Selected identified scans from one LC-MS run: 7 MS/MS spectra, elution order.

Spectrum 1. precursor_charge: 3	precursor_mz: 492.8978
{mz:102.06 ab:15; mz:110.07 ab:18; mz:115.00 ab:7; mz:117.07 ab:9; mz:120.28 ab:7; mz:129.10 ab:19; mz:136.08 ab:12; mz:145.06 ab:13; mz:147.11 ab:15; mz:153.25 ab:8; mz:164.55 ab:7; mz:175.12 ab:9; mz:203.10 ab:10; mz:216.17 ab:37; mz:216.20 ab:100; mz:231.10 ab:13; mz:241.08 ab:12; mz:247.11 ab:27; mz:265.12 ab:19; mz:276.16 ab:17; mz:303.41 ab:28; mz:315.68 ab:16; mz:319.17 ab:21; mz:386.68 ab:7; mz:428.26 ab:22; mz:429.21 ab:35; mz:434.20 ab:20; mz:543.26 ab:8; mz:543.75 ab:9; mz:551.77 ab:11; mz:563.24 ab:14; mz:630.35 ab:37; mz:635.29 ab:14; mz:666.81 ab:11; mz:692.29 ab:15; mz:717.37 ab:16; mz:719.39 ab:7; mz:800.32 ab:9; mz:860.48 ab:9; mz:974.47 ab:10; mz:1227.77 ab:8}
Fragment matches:
| m/z | ion |
|---|---|
| 147.11 | y1 |
| 630.35 | y5 |
| 315.68 | y5++ |
| 717.37 | y6 |
| 974.47 | y9 |
| 551.77 | y10++ |
| 666.81 | y12++ |
| 145.06 | b2 |
| 129.10 | y1-H2O |
| 543.26 | y10-NH3++ |
| 117.07 | a2 |
| 102.06 | imm(E) |
Putative IDs:
- GSTEQDAASPEKEK	fairly confident, 90%
From protein: Amyloid beta precursor like protein 1 (APLP1, P51693)

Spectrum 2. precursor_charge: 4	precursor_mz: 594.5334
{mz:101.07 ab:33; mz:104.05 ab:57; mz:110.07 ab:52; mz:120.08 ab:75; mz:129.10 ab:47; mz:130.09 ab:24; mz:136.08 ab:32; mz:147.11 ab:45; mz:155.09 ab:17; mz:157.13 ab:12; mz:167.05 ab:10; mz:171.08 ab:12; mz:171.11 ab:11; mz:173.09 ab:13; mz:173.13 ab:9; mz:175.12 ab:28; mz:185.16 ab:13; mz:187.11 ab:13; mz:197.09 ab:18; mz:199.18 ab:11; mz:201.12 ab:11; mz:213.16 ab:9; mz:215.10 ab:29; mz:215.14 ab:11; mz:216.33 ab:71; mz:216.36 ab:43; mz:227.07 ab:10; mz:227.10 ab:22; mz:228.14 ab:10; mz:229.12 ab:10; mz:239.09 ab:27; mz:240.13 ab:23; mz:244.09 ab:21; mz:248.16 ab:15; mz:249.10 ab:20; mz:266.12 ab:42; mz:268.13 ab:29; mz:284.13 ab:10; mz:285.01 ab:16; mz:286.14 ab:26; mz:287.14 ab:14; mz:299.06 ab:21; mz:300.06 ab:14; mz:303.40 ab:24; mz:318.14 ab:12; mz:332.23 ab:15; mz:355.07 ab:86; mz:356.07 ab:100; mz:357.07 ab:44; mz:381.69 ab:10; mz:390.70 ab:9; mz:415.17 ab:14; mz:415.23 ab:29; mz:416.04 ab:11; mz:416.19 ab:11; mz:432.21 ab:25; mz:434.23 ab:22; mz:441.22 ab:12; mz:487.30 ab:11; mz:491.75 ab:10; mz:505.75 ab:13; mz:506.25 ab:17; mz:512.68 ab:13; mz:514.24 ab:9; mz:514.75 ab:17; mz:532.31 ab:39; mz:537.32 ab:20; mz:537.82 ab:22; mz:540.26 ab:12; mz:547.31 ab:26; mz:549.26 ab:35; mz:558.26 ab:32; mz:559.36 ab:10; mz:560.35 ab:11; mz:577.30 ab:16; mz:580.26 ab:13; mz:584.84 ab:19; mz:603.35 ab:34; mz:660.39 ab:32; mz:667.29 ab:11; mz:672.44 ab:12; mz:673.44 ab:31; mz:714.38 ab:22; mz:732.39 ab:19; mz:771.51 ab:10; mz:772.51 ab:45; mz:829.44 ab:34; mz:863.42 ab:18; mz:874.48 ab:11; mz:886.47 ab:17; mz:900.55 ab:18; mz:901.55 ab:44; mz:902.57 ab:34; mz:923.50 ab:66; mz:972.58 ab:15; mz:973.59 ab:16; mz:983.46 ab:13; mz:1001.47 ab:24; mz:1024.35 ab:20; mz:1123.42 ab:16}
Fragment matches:
| m/z | ion |
|---|---|
| 147.11 | y1 |
| 532.31 | y5 |
| 603.35 | y6 |
| 732.39 | y7 |
| 829.44 | y8 |
| 415.23 | y8++ |
| 886.47 | y9 |
| 580.26 | b5 |
| 667.29 | b6 |
| 390.70 | b7++ |
| 441.22 | b8++ |
| 514.75 | b9++ |
| 558.26 | b10++ |
| 129.10 | y1-H2O |
| 130.09 | y1-NH3 |
| 714.38 | y7-H2O |
| 381.69 | b7-H2O++ |
| 863.42 | b8-H2O |
| 432.21 | b8-H2O++ |
| 505.75 | b9-H2O++ |
| 549.26 | b10-H2O++ |
| 284.13 | internal GPE |
| 101.07 | imm(Q) |
| 104.05 | imm(M) |
| 110.07 | imm(H) |
| 120.08 | imm(F) |
| 506.25 | b9-H2O++ isotope |
Putative IDs:
- HFHGTSLTFSMQDGPEAGQTVK	confident, 99%
From protein: Bis(5'-adenosyl)-triphosphatase (FHIT, P49789)

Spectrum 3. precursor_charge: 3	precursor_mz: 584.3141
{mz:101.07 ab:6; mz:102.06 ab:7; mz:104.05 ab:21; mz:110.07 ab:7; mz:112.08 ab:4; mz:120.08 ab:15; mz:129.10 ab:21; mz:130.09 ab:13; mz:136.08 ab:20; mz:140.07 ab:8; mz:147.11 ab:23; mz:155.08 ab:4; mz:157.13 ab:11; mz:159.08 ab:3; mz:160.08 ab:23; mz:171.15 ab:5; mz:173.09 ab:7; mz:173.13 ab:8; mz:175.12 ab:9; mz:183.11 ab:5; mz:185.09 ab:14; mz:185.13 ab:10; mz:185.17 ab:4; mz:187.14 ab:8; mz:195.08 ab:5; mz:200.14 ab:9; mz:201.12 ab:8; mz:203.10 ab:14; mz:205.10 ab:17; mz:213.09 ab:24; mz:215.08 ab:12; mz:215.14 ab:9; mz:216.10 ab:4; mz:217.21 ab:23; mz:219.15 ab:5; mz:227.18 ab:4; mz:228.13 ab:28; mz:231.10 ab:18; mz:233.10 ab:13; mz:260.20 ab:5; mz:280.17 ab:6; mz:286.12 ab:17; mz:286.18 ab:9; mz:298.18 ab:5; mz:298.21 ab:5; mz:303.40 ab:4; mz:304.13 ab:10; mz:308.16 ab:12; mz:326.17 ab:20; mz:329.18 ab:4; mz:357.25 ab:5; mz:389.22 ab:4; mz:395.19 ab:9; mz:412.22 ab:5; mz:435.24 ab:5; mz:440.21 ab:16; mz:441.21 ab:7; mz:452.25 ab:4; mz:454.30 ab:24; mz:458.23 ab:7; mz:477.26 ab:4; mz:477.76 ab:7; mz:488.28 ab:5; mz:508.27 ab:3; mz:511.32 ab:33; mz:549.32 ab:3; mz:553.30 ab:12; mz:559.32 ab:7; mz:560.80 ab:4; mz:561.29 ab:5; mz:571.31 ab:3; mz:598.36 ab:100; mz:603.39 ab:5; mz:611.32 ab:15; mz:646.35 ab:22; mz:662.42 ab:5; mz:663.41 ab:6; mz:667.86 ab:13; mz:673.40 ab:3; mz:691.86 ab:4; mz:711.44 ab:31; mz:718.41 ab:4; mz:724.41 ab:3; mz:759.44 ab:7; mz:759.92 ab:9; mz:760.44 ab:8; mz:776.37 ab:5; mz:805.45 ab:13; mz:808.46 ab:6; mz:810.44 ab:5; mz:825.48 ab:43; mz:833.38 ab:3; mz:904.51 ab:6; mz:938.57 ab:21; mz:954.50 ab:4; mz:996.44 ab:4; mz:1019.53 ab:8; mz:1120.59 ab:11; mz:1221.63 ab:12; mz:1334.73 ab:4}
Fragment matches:
| m/z | ion |
|---|---|
| 147.11 | y1 |
| 260.20 | y2 |
| 603.39 | y6 |
| 718.41 | y7 |
| 805.45 | y8 |
| 904.51 | y9 |
| 1019.53 | y10 |
| 1120.59 | y11 |
| 560.80 | y11++ |
| 1221.63 | y12 |
| 611.32 | y12++ |
| 1334.73 | y13 |
| 667.86 | y13++ |
| 724.41 | y14++ |
| 759.92 | y15++ |
| 810.44 | y16++ |
| 233.10 | b2 |
| 304.13 | b3 |
| 129.10 | y1-H2O |
| 130.09 | y1-NH3 |
| 215.08 | b2-H2O |
| 286.12 | b3-H2O |
| 205.10 | a2 |
| 216.10 | internal AGS |
| 286.18 | internal TAI |
| 298.21 | internal AIL |
| 329.18 | internal AGSI |
| 104.05 | imm(M) |
| 561.29 | y11++ isotope |
Putative IDs:
- MTAILTTDVSDKAGSIK	confident, 99%
From protein: Ankyrin-2 (ANK2, Q01484)

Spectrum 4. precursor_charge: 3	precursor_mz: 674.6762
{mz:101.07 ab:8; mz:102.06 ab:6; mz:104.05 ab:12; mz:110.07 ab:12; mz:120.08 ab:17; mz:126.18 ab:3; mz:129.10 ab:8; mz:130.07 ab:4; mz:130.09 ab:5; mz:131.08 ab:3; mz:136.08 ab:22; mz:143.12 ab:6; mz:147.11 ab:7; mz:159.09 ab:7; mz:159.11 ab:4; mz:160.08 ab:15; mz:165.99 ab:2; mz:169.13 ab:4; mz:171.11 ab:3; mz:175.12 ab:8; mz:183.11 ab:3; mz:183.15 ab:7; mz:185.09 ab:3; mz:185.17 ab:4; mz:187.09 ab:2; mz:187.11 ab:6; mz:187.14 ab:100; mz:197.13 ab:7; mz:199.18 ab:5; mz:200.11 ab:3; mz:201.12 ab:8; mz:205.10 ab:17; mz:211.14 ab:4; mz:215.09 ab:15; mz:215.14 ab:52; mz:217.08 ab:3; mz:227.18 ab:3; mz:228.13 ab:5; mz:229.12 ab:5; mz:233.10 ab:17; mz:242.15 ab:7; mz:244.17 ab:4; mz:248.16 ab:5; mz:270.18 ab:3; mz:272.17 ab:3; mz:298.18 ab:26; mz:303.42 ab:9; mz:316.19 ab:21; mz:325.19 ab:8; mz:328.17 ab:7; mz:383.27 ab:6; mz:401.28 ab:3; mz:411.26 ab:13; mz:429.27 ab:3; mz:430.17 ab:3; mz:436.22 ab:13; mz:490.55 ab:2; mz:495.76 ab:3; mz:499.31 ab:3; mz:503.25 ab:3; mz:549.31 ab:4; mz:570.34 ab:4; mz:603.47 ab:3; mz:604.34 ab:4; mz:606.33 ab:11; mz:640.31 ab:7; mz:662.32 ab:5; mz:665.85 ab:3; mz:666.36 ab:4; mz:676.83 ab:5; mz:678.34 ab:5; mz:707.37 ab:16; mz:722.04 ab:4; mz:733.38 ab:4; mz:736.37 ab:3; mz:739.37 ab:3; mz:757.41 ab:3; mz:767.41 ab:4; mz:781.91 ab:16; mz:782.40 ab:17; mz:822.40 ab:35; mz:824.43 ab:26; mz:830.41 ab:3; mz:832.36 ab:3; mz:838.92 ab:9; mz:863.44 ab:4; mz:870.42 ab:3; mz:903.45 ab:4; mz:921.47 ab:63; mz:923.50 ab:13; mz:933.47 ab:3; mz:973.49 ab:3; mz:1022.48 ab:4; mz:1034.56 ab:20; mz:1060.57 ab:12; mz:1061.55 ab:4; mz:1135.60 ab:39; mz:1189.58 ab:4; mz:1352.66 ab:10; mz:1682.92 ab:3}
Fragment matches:
| m/z | ion |
|---|---|
| 175.12 | y1 |
| 604.34 | y5 |
| 767.41 | y6 |
| 824.43 | y7 |
| 923.50 | y8 |
| 1060.57 | y9 |
| 1189.58 | y10 |
| 1352.66 | y11 |
| 676.83 | y11++ |
| 733.38 | y12++ |
| 781.91 | y13++ |
| 838.92 | y14++ |
| 233.10 | b2 |
| 830.41 | y14-NH3++ |
| 215.09 | b2-H2O |
| 328.17 | b3-H2O |
| 205.10 | a2 |
| 325.19 | internal INP |
| 430.17 | internal YEH |
| 640.31 | internal PIYEH |
| 102.06 | imm(E) |
| 104.05 | imm(M) |
| 110.07 | imm(H) |
| 136.08 | imm(Y) |
| 782.40 | y13++ isotope |
Putative IDs:
- MTINPIYEHVGYTTLNR	confident, 99%
From protein: N-chimaerin (CHN1, P15882)
Probable co-eluting peptide: TLTIVDTGIGMTK (2+), giving y1 147.11, b2 215.14, y2 248.16, b3 316.19, b4 429.27, y4 436.22, y5 549.31, y6 606.33, y7 707.37, y8 822.40, y9 921.47, y10 1034.56, y11 1135.60

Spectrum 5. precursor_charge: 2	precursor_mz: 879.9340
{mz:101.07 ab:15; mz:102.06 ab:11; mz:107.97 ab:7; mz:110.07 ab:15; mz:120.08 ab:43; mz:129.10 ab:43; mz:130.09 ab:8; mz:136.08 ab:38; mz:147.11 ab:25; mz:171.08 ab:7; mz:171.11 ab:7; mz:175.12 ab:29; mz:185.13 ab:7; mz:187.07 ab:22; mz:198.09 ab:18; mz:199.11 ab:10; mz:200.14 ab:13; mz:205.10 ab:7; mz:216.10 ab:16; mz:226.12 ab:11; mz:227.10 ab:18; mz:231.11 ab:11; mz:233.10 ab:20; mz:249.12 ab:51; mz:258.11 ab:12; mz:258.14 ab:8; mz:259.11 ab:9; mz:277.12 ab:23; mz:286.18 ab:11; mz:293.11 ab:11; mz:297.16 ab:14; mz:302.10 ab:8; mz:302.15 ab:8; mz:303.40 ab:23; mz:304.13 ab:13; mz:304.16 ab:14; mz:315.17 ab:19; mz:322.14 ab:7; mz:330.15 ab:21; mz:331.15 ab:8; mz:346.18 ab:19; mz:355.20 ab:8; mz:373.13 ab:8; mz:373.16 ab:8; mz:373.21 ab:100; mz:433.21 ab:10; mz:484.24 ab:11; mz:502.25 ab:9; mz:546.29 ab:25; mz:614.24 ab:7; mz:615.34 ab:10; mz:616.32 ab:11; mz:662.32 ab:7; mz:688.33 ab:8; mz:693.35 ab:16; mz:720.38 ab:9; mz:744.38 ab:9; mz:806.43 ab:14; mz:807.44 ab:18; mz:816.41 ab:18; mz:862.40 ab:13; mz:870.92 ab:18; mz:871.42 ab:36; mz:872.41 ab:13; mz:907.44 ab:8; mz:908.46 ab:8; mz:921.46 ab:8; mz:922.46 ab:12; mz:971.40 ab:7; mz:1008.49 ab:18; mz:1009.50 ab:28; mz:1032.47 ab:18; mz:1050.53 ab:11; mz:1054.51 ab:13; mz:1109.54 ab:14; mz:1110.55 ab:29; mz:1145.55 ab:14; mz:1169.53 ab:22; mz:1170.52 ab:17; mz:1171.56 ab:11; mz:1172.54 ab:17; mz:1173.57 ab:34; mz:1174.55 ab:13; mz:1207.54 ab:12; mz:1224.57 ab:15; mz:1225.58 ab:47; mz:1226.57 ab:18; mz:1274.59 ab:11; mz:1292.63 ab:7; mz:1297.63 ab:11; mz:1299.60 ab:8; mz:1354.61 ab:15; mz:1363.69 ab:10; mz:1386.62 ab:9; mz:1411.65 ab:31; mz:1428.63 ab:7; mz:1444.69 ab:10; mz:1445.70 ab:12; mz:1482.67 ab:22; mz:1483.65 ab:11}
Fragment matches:
| m/z | ion |
|---|---|
| 147.11 | y1 |
| 373.21 | y3 |
| 502.25 | y4 |
| 615.34 | y5 |
| 744.38 | y6 |
| 907.44 | y7 |
| 1054.51 | y8 |
| 1169.53 | y9 |
| 1297.63 | y10 |
| 1444.69 | y11 |
| 216.10 | b2 |
| 315.17 | b3 |
| 129.10 | y1-H2O |
| 130.09 | y1-NH3 |
| 258.14 | y2-H2O |
| 355.20 | y3-H2O |
| 484.24 | y4-H2O |
| 198.09 | b2-H2O |
| 297.16 | b3-H2O |
| 688.33 | b6-NH3 |
| 101.07 | a1 |
| 870.92 | parent-H2O++ |
| 871.42 | parent-NH3++ |
| 102.06 | imm(E) |
| 120.08 | imm(F) |
| 136.08 | imm(Y) |
| 1445.70 | y11 isotope |
Putative IDs:
- QSVFKDFYELEPEK	confident, 99%
From protein: Glycogen phosphorylase, brain form (PYGB, P11216)
Probable co-eluting peptide: ASYYEISVDDGPWEK (2+), giving b3 322.14, y9 1032.47, y10 1145.55, y11 1274.59

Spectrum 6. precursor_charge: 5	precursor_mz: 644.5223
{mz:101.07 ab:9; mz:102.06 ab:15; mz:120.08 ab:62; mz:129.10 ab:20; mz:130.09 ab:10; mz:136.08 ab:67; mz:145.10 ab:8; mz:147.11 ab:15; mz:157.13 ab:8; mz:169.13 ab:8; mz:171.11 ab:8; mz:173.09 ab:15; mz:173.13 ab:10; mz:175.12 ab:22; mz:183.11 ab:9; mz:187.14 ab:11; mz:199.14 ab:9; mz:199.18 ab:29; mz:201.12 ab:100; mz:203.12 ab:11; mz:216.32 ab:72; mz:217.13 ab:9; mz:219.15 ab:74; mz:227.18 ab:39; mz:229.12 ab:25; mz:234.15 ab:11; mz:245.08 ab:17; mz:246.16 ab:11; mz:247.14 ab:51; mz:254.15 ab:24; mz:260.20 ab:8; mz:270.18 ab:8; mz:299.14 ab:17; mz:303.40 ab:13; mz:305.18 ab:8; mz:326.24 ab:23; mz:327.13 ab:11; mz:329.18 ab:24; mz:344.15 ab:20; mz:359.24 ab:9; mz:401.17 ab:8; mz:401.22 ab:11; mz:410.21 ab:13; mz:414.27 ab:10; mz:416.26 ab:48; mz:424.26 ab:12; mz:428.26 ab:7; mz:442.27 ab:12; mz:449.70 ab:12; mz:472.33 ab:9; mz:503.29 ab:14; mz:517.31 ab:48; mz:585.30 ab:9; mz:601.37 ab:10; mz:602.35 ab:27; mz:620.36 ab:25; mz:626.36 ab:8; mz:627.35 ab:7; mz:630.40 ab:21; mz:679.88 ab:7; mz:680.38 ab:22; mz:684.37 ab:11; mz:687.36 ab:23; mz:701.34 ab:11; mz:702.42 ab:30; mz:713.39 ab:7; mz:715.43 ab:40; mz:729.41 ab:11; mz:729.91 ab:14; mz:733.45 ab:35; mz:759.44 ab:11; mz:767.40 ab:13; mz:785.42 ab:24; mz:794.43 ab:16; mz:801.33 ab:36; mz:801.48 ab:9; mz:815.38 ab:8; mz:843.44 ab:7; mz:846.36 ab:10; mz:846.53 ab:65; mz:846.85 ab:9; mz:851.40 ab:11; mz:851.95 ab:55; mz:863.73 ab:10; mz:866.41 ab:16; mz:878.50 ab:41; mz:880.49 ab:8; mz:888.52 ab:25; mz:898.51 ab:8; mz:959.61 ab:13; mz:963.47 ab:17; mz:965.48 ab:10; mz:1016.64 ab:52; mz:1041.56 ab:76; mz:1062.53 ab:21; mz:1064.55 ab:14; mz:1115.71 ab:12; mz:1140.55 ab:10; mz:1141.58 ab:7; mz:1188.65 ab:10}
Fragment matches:
| m/z | ion |
|---|---|
| 175.12 | y1 |
| 246.16 | y2 |
| 359.24 | y3 |
| 416.26 | y4 |
| 517.31 | y5 |
| 630.40 | y6 |
| 759.44 | y7 |
| 585.30 | b6 |
| 684.37 | b7 |
| 785.42 | b8 |
| 898.51 | b9 |
| 863.73 | b23+++ |
| 767.40 | b8-H2O |
| 880.49 | b9-H2O |
| 1140.55 | b21-NH3++ |
| 102.06 | imm(E) |
| 120.08 | imm(F) |
| 136.08 | imm(Y) |
Putative IDs:
- KDNVAGVTLPVFEHYHEGTDSYELTGLAR	fairly confident, 90%
From protein: V-type proton ATPase subunit D (ATP6V1D, Q9Y5K8)
Probable co-eluting peptide: ATVGILITTIASK (2+), giving y1 147.11, b2 173.09, y2 234.15, y3 305.18, b4 329.18, b5 442.27, y6 620.36, y7 733.45, y8 846.53, y9 959.61, y10 1016.64, y11 1115.71

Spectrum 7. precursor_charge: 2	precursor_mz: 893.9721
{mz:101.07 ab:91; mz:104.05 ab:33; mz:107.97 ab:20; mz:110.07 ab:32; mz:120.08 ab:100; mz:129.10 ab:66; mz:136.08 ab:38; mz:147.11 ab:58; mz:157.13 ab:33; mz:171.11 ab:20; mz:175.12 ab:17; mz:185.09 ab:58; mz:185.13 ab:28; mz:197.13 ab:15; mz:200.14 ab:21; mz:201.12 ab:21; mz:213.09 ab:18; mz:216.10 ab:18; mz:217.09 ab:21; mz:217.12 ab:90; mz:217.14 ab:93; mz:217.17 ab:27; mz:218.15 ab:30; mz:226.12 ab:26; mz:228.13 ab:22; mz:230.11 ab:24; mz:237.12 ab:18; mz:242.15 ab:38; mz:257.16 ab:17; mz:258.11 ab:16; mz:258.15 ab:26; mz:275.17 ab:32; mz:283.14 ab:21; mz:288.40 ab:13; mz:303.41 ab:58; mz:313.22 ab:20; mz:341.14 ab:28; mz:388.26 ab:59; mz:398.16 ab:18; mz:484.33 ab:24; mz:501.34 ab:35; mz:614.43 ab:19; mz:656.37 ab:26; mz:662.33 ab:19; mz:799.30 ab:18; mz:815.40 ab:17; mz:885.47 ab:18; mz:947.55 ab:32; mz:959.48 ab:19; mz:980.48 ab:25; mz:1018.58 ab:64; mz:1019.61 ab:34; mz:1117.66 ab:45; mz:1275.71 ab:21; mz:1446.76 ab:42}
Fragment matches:
| m/z | ion |
|---|---|
| 147.11 | y1 |
| 275.17 | y2 |
| 388.26 | y3 |
| 501.34 | y4 |
| 614.43 | y5 |
| 947.55 | y8 |
| 1018.58 | y9 |
| 1117.66 | y10 |
| 1275.71 | y12 |
| 213.09 | b2 |
| 341.14 | b3 |
| 398.16 | b4 |
| 129.10 | y1-H2O |
| 257.16 | y2-H2O |
| 258.15 | y2-NH3 |
| 185.09 | a2 |
| 885.47 | parent-NH3++ |
| 228.13 | internal VAG |
| 283.14 | internal PQG |
| 101.07 | imm(Q) |
| 120.08 | imm(F) |
Putative IDs:
- DPQGNGTVAGFELLLQK	confident, 99%
From protein: Growth arrest-specific protein 7 (GAS7, O60861)

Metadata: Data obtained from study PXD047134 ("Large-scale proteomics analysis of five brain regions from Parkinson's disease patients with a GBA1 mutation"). Sample source (organism): Homo sapiens. Tissue lysed in 5% SDS, S-Trap digestion with trypsin, nanoUPLC C18 (T3 HSS) 150 min gradient, Q Exactive HFX, data-dependent acquisition Top20. The sample: material: brain tissue; clinical group: idiopathic Parkinson's disease. The proteins had been digested by trypsin. Method used for fragmentation: HCD.